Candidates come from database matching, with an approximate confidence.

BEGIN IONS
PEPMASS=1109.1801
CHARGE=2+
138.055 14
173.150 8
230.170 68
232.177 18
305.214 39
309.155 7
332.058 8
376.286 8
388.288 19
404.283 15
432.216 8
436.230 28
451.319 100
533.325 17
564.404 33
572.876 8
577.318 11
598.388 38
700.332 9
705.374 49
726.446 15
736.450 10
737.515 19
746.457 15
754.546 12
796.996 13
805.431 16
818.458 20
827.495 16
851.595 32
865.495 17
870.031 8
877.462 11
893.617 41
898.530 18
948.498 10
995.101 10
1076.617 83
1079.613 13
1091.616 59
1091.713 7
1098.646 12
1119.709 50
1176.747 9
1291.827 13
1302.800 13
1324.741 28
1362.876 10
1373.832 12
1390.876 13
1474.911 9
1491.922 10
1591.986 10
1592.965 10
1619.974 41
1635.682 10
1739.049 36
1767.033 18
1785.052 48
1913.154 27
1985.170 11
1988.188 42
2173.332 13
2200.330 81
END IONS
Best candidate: [TMTpro]-K[TMTpro]RPETVATQFK[TMTpro]
P(correct): 0.99
Elemental formula: C82[13C]21H172N20[15N]6O26 | Error: -0.3 ppm | Intensity explained: 37% | Backbone bonds with an ion: 8 of 10 | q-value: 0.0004 | Precursor neutral mass: 2216.346 Da | Order not shown by the fragments: P3-E4, T5-V6
Fragment assignments: y1 (451.32), b4 (1119.71), b2 (893.62), b9 (1619.97), whole tag (305.21), y2 (598.39), a10 (1739.05), y9 (1324.74), b1 (737.52), y5 (898.53), b10 (1767.03), y4 (827.50), y3 (726.45), b8²⁺ (746.46), b6-NH3 (1302.80), b7 (1390.88), y7 (1098.65), b7-NH3 (1373.83), a7 (1362.88), b8 (1491.92), a4 (1091.71)

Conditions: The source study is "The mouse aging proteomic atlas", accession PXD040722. Sample source (organism): Mus musculus. Conditions of this sample: strain: C57BL/6J; genotype: wild type; mixed in run: ages 6, 15, 24 and 30 months. The protein sample was treated with trypsin for digestion. For these measurements the instrument was Orbitrap Fusion Lumos.